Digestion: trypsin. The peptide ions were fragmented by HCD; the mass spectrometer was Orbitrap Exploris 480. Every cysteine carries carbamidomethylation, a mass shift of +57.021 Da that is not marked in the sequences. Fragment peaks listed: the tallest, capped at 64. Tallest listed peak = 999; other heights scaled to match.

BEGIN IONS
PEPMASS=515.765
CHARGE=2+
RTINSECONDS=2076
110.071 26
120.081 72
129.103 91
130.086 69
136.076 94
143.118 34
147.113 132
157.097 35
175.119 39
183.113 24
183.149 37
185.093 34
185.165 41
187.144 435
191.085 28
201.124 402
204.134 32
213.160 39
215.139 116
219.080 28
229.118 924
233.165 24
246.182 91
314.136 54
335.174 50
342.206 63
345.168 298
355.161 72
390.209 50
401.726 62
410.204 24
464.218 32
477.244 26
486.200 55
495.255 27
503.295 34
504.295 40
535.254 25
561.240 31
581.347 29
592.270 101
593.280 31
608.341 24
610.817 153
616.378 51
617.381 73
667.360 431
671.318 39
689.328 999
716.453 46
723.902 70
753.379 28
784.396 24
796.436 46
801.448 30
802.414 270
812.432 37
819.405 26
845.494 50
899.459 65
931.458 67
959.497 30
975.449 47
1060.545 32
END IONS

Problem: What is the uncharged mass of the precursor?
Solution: First m/z − 1.00728, then × 2: 1029.515 Da.

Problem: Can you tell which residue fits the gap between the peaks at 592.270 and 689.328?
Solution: They sit 97.058 apart, and that matches proline (P) (residue mass 97.053).

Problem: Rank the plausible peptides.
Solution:
1) VELPGAEMGK [0.99]

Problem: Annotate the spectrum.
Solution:
y1	147.11
y2	204.13
y3	335.17
y4	464.22
y5	535.25
y6	592.27
y7	689.33
y7++	345.17
y8	802.41
y9	931.46
b2	229.12
b3	342.21
y1-H2O	129.10
y1-NH3	130.09
y7-H2O	671.32
y8-H2O	784.40
a2	201.12
int. PGAE	355.16
int. PGAEM	486.20

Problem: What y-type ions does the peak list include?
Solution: y1, y2, y3, y4, y5, y6, y7, y8 and y9.

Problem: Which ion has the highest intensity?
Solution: m/z 689.328 represents y7, namely the last 7 residues (PGAEMGK), charge 1+.

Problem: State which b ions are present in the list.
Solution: b2 and b3.